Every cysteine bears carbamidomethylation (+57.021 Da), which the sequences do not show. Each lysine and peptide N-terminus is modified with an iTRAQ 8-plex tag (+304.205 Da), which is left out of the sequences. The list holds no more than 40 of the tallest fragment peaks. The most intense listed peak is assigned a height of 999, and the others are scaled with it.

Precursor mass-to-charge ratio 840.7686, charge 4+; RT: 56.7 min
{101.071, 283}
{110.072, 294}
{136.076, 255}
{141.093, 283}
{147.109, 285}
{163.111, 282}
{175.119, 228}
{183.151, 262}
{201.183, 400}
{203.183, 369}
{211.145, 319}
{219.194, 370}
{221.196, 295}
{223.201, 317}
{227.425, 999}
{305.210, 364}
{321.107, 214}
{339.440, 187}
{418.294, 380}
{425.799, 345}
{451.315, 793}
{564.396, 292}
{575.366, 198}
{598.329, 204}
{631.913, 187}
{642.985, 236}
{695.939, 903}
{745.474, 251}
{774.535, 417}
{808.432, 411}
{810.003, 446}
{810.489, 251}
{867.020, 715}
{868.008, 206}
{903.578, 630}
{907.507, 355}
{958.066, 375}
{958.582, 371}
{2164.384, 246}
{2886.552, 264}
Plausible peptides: {"IKPTTLQVENISIGGVVVPLELK": "99%"}
Error: -3.5 ppm
Intensity explained: 45%
Cleavages seen: 11 of 22
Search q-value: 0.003
Neutral mass: 3359.045 Da
Assignments:
- 101.071: immonium Q
- 305.210: tag ion
- 418.294: b1
- 425.799: b2^2
- 451.315: y1
- 564.396: y2
- 575.366: b5^2
- 631.913: b6^2
- 695.939: b7^2
- 745.474: b8^2
- 810.003: b9^2
- 867.020: b10^2
- 903.578: y5
- 958.066: b12-H2O^2
- 958.582: b12-NH3^2

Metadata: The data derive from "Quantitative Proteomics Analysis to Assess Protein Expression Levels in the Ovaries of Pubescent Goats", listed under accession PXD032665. Species of origin: Capra hircus. Recorded for this sample: strain: Anhui white goat; material: ovary; itraq mix: prepubertal and pubertal ovaries. Proteins were digested with trypsin. Recorded on Q Exactive HF.